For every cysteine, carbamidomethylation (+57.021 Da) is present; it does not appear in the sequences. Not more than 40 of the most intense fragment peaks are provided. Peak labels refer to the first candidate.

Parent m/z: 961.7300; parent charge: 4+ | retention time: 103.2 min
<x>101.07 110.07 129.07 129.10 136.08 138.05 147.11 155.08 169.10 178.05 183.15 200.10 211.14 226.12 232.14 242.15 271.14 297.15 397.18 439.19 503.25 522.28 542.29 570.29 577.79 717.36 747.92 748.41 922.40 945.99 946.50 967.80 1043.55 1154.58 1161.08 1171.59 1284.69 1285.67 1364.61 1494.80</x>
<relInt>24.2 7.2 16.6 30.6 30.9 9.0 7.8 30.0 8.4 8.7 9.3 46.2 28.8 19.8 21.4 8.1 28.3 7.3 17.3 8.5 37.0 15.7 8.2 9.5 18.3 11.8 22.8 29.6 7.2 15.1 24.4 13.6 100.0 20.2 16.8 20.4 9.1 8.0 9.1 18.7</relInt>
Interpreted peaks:
232.14,y2
503.25,y5
717.36,y7
946.50,y9
1043.55,y10
522.28,y10++
1171.59,y11
1284.69,y12
1494.80,y14
747.92,y14++
945.99,y19++
1161.08,y24++
129.07,b2
200.10,b3
271.14,b4
570.29,b7
1154.58,y11-NH3
577.79,y11-NH3++
439.19,b6-H2O
101.07,a2
542.29,a7
155.08,int(PG)
183.15,int(PL-CO)
211.14,int(PL)
226.12,int(QP)
242.15,int(LQ)
397.18,int(PGGGQ)
110.07,imm. H
748.41,y14++ M+1
Match: GAAAADLLSSSPESQHGGTQSPGGGQPLLQPTKVDAAEGR via the M+1 peak
ID confidence: 0.90
Mods: none
Chemical formula: C160H260N50O60
Calculated monoisotopic mass: 3841.8831 Da
Intensity explained: 82%
From protein: Tyrosine-protein phosphatase non-receptor type 23 (PTPN23, Q9H3S7)
Organism: Homo sapiens
Order taken from the database: G1-A2, A5-L7, L8-H16, G17-S21, P22-Q26, P27-L28, T32-K33, V34-D35, A36-E38, G39-R40

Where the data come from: The sample material stems from Homo sapiens. Conditions of this sample: material: peripheral blood mononuclear cells; treatment: inflammatory stimulation; extract: cytoplasmic protein fraction; method: Q Exactive, shotgun LC-MS/MS. For digestion, trypsin was used. Fragmented by HCD.